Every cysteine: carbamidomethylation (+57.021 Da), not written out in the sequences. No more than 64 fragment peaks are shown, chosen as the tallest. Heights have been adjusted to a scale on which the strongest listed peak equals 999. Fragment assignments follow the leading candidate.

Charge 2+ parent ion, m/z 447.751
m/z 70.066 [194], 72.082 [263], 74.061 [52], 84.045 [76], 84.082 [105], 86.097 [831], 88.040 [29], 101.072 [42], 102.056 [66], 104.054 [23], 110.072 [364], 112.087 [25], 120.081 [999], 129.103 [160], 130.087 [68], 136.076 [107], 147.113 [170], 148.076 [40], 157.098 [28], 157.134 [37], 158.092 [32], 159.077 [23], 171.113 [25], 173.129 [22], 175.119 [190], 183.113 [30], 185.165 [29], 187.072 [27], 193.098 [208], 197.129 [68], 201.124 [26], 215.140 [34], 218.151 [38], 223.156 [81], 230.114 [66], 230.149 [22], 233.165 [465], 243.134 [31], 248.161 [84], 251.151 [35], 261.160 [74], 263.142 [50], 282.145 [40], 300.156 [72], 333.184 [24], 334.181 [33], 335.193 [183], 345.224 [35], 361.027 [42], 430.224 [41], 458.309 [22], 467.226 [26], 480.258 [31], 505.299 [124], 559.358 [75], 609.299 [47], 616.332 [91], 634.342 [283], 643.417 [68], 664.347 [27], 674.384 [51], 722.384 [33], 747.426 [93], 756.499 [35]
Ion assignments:
ion	m/z
y1	147.113
y2	248.161
y3	335.193
y5	505.299
y6	634.342
y7	747.426
b2	261.160
y1-H2O	129.103
y1-NH3	130.087
y2-H2O	230.149
y6-H2O	616.332
a2	233.165
int(EG-CO)	159.077
int(GI)	171.113
int(IS-CO)	173.129
int(IS-H2O)	183.113
int(EG)	187.072
int(IS)	201.124
int(LE-CO)	215.140
int(LE)	243.134
int(LEG-H2O)	282.145
int(LEG)	300.156
Imm-T	74.061
Imm-E-H2O	84.045
Imm-K-NH3	84.082
Imm-L/I	86.097
Imm-E	102.056
Imm-F	120.081
Suggested sequence: FLEGISTK (0.99)
Mods: none
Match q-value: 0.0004
Source protein: Sulfur carrier protein CysO (cysO2, A0ABY3Z5F3)
Position in protein: 67-74
Neutral mass: 893.487 Da
Stretches of unproven order: G4-I5

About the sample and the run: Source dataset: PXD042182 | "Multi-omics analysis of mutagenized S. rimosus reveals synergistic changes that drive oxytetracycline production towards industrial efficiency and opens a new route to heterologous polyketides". The sample material stems from Streptomyces rimosus subsp. rimosus. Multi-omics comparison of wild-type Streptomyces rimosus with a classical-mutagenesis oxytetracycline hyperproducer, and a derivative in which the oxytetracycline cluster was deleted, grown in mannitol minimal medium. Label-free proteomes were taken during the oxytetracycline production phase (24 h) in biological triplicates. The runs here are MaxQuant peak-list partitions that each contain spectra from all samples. Sample details: material: cells. Protein digestion was performed with trypsin. Measured on Q Exactive HF. The software merged each recognised isotope cluster into one peak at charge 1.